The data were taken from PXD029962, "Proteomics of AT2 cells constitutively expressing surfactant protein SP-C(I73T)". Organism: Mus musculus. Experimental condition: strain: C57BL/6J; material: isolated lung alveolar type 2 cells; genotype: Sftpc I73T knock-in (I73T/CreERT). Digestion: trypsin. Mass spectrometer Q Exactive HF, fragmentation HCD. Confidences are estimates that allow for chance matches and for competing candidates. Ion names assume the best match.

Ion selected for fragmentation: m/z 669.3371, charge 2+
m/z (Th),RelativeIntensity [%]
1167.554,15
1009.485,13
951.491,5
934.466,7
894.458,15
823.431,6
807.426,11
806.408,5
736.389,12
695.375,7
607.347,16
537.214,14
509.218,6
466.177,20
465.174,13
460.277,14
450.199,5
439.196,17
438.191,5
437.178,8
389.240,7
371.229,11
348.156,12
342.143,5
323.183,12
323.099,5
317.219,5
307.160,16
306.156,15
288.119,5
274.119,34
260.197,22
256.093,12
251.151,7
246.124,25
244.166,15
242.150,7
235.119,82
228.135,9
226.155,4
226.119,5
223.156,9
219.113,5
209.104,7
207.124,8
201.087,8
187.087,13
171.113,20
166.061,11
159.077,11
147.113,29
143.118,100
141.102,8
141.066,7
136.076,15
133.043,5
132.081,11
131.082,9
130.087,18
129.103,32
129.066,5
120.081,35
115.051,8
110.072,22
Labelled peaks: 147.11: y1, 260.20: y2, 389.24: y3, 460.28: y4, 607.35: y5, 736.39: y6, 807.43: y7, 894.46: y8, 1009.49: y9, 1167.55: y11, 171.11: b2, 228.14: b3, 129.10: y1-18, 130.09: y1-17, 371.23: y3-18, 143.12: a2, 288.12: internal SAE, 348.16: internal AEF, 120.08: immonium F
Plausible peptides: {"GIGTDSAEFAELK": "99%"}
Mods: none
Theoretical neutral mass: 1336.6511 Da
Precursor error: +6.4 ppm
Bond coverage: 11 of 12
Taxon: Mus musculus
Observed mass: 1336.660 Da
Order taken from the database: G1-I2